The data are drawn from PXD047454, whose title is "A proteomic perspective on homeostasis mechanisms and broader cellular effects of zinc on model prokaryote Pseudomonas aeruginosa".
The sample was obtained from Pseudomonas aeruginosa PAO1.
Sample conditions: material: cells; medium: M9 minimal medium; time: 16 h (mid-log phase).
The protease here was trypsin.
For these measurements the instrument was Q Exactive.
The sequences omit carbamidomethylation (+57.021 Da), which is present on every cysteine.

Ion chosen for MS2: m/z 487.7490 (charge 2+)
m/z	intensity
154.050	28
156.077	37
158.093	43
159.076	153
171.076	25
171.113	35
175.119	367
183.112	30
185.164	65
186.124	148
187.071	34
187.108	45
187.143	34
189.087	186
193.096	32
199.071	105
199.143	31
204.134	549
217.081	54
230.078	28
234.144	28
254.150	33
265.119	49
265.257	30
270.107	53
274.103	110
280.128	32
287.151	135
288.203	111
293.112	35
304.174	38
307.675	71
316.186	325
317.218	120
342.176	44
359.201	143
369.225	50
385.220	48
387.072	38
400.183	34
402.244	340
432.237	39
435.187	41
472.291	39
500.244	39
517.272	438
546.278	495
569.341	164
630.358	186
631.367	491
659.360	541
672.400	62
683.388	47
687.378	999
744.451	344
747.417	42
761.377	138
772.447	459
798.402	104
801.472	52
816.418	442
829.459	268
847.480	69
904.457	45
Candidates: {"ASEGLDNLR": "99%"}
Elemental formula: C39H67N13O16 | Bond coverage: 7 of 8 | Order taken from the database: A1-S2
Matched peaks: y6 = 687.378, y7 = 816.418, y4 = 517.272, y1 = 175.119, y3 = 402.244, y5 = 630.358, b2 = 159.076, y2 = 288.203, int SEG = 274.103, y7-H2O = 798.402, b3-H2O = 270.107, y3-NH3 = 385.220, y1-NH3 = 158.093, y4-NH3 = 500.244, int GLDN = 400.183